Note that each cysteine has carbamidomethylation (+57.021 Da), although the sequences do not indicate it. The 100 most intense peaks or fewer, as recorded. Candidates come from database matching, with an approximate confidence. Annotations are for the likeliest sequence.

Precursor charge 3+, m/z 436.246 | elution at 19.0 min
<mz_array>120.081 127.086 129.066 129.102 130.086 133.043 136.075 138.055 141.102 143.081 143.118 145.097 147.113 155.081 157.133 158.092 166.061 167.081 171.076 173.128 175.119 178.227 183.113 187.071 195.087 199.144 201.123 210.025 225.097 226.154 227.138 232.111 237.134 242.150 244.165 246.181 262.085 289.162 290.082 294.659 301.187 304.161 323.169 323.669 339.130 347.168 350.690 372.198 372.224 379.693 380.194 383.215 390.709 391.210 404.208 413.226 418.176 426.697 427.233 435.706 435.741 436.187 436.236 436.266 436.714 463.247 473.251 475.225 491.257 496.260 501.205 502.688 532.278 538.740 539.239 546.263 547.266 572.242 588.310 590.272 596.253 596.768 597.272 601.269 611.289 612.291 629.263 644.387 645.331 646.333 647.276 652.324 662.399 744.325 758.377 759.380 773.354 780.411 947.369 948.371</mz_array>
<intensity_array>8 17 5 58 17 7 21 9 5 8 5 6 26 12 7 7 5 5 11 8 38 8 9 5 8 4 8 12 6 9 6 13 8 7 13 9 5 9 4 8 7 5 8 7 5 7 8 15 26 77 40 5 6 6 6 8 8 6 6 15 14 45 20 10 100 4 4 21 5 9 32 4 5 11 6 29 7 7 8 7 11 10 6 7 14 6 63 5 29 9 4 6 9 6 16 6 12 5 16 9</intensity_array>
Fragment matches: 175.119 y1 +R, 289.162 y2 +N, 475.225 y4 +GE, 546.263 y5 +A, 645.331 y6 +V, 323.169 y6++, 226.154 b2 +KP, 662.399 b6, 158.092 y1-NH3, 644.387 b6-H2O, 323.669 y6++ isotope, 547.266 y5 isotope, 646.333 y6 isotope
Leading candidate: KPHVVTVAGENR (near certain)
Mods: none; Calculated monoisotopic mass: 1305.7153 Da; Intensity explained: 14%; Bond coverage: 6 of 11; Measured neutral mass: 1305.716 Da

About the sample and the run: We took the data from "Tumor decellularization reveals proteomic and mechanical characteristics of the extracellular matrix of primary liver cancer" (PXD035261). organism=Homo sapiens. Digested with trypsin. MS instrument: Orbitrap Fusion Lumos | fragmentation: HCD.